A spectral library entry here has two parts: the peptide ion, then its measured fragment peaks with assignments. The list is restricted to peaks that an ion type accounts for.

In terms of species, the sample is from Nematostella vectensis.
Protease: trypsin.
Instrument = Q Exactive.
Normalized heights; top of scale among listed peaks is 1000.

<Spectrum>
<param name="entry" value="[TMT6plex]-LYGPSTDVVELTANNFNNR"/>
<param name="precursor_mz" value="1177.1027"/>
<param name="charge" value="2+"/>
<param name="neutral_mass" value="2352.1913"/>
<productMz>230.170 343.253 315.258 506.316 563.338 963.497 175.119 1062.566 478.321 1063.524 1390.702 950.441 1290.673 1847.875 1161.637 1192.567 1790.857 849.394 136.076 120.081 778.358 112.087</productMz>
<y>1000 631 296 255 198 175 168 113 112 95 81 80 71 66 58 58 48 46 45 42 42 40</y>
<assignment>"tag ion" "b1" "a1" "b2" "b3" "b7" "y1" "b8" "a2" "y9" "y12" "y8" "b10" "y17" "b9" "y10" "y16" "y7" "Imm-Y" "Imm-F" "y6" "Imm-R-NH3"</assignment>
</Spectrum>
Match confidence: 0.99

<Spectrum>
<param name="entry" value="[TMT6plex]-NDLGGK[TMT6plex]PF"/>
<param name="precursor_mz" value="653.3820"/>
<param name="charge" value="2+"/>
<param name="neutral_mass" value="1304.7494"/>
<productMz>230.169 459.238 1043.621 847.520 734.437 572.322 344.212 263.138 686.362 629.344 962.548 585.391 677.415 472.307 316.217</productMz>
<y>1000 712 635 284 223 178 174 138 118 96 91 90 73 61 60</y>
<assignment>"tag ion" "b2" "b6" "y6" "y5" "b3" "b1" "y2" "b5" "b4" "y7" "internal LGGK[TMT6plex]" "y4" "internal GGK[TMT6plex]" "a1"</assignment>
</Spectrum>
Match confidence: 0.99